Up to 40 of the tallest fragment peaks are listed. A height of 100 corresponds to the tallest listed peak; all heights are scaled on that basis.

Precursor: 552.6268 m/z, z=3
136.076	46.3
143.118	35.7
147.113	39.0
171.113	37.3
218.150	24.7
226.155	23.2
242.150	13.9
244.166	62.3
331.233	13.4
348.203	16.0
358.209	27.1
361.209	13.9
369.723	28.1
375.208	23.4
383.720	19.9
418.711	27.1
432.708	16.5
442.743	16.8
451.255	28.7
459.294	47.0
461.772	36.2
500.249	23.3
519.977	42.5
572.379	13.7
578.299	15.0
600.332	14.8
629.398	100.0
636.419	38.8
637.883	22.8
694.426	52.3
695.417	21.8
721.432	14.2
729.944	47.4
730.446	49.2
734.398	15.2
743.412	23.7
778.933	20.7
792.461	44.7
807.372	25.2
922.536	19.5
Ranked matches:
1. LKRNS(ph)NAYGIGALAK (prob. 99%)
Elemental formula: C69H119N22O23P | Calculated mass: 1654.8556 Da | Share of listed intensity explained: 33% | Backbone bonds with an ion: 7 of 14 | Protein: Protein FAM131B (Fam131b, Q3TY60) | Protein's organism: Mus musculus
Annotated peaks: {"629.398": "y7", "459.294": "y5", "136.076": "imm Y", "792.461": "y8", "147.113": "y1", "218.150": "y2", "383.720": "b7-H3PO4^2", "432.708": "b7^2", "348.203": "b6-H3PO4^2", "242.150": "internal IGA", "572.379": "y6", "331.233": "y3"}

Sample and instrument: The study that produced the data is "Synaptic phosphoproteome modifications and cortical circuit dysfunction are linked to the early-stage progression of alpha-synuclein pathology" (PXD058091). Derived from Mus musculus. Recorded for this sample: strain: C57; material: sensorimotor cortex homogenate; treatment: alpha-synuclein preformed fibrils; time: 3 months post-injection; extract: phosphopeptide enrichment (PolyMAC). Enzyme: trypsin. Acquisition details: instrument Orbitrap Fusion Lumos, fragmentation HCD.